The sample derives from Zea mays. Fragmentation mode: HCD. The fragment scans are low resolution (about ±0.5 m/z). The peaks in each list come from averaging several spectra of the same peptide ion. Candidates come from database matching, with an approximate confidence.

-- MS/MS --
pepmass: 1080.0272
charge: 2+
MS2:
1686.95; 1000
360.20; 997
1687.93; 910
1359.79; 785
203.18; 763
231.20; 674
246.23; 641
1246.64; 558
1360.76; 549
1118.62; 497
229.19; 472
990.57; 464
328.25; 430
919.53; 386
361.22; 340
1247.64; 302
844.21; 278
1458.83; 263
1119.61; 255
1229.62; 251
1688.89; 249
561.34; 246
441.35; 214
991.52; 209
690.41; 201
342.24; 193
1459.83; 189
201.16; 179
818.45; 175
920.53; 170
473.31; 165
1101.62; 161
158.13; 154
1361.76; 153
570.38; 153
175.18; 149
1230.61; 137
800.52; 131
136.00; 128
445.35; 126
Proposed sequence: MVELPMVLQQATQEAEDAR [firm]
PTMs: none
Calculated monoisotopic mass: 2158.0398 Da
Share of listed intensity explained: 88%
Bonds covered: 15 of 18
Peaks accounted for: 175.18 [y1], 246.23 [y2], 561.34 [y5], 690.41 [y6], 818.45 [y7], 919.53 [y8], 990.57 [y9], 1118.62 [y10], 1246.64 [y11], 1359.79 [y12], 1458.83 [y13], 1686.95 [y15], 844.21 [y15++], 231.20 [b2], 360.20 [b3], 473.31 [b4], 570.38 [b5], 800.52 [b7], 158.13 [y1-NH3], 229.19 [y2-NH3], 1101.62 [y10-NH3], 1229.62 [y11-NH3], 342.24 [b3-H2O], 203.18 [a2], 445.35 [a4], 920.53 [y8 13C], 991.52 [y9 13C], 1119.61 [y10 13C], 1230.61 [y11-NH3 13C], 1247.64 [y11 13C], 1360.76 [y12 13C], 1459.83 [y13 13C], 1687.93 [y15 13C]